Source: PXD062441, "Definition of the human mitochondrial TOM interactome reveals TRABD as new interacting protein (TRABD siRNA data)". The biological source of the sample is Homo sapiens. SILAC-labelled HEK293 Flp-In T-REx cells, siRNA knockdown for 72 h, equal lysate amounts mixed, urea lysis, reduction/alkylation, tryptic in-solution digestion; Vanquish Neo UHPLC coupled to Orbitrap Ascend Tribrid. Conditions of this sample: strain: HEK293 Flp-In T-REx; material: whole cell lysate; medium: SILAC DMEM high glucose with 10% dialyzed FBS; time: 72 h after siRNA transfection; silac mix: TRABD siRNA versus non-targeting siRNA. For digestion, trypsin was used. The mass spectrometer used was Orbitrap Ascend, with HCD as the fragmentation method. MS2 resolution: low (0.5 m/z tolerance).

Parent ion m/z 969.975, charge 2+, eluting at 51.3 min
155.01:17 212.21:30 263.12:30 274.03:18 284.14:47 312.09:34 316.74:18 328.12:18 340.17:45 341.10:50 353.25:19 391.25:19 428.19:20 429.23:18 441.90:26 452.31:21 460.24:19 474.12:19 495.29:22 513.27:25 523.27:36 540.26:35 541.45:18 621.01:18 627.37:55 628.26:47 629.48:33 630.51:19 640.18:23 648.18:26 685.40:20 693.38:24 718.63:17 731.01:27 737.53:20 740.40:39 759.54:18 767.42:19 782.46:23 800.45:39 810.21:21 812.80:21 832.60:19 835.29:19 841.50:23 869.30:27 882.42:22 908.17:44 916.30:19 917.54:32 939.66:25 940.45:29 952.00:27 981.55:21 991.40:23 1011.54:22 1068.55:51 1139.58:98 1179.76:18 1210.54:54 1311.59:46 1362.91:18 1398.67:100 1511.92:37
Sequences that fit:
  GPADSLSTAAGAAELSAEGAGK[+8.0142] - 0.99
PTMs: a heavy SILAC label on K22; Formula: C73[13C]6H131N21[15N]2O33; Explained intensity: 46%; Bonds covered: 15 of 21; Protein's organism: Homo sapiens
Fragment assignments: b2 or y1 (155.01) | y2 (212.21) | y4 (340.17) | b4 (341.10) | b5 (428.19) | a6 (513.27) | b6-H2O (523.27) | y6 (540.26) | y7 (627.37) | y8 (740.40) | b9-H2O (782.46) | b9 (800.45) | y9 (869.30) | y10 (940.45) | y11 (1011.54) | y12 (1068.55) | y13 (1139.58) | y14 (1210.54) | y15 (1311.59) | y16 (1398.67) | y17 (1511.92)